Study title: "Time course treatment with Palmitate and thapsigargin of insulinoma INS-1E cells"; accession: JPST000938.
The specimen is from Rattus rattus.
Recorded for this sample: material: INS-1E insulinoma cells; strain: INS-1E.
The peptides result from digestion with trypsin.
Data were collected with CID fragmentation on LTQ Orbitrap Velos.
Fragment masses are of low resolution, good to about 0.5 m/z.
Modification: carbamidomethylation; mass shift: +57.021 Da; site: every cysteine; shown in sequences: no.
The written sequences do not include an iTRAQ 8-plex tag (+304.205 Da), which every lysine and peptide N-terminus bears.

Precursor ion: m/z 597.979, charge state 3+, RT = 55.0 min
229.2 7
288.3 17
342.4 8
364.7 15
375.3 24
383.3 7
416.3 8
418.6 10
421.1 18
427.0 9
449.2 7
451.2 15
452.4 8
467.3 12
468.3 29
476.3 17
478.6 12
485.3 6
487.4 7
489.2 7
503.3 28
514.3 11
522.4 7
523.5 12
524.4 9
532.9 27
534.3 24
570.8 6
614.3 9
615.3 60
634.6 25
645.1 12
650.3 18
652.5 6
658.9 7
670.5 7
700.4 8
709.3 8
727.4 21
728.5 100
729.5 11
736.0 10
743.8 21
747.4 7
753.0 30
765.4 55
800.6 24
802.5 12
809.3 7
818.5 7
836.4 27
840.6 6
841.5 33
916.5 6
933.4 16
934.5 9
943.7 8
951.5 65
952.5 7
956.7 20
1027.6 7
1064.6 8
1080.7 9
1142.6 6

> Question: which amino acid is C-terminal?
Arginine, symbol R.

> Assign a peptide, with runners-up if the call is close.
YFLLDADM(+15.99)QSLR (99%)

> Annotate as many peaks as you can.
y2 288.3, y3 375.3, y4 503.3, y5 650.3, y6 765.4, y6++ 383.3, y7 836.4, y7++ 418.6, y8 951.5, y8++ 476.3, y9 1064.6, y9++ 532.9, b1 468.3, b2 615.3, b3 728.5, b4 841.5, b5 956.7, b6 1027.6, b6++ 514.3, b7 1142.6, b10++ 753.0, y4-H2O 485.3, y6-H2O 747.4, y7-H2O 818.5, y8-H2O 933.4, y8-H2O++ 467.3, b11-H2O++ 800.6, a3 or b9-H2O++ 700.4, b3 M+1 729.5, y8-H2O M+1 934.5, y8 M+1 952.5

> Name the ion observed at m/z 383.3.
m/z 383.3 = y6++; the last 6 residues (DMQSLR), charge 2+.

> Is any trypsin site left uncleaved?
No, none.

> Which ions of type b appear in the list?
b1, b2, b3, b4, b5, b6, b7 and b10.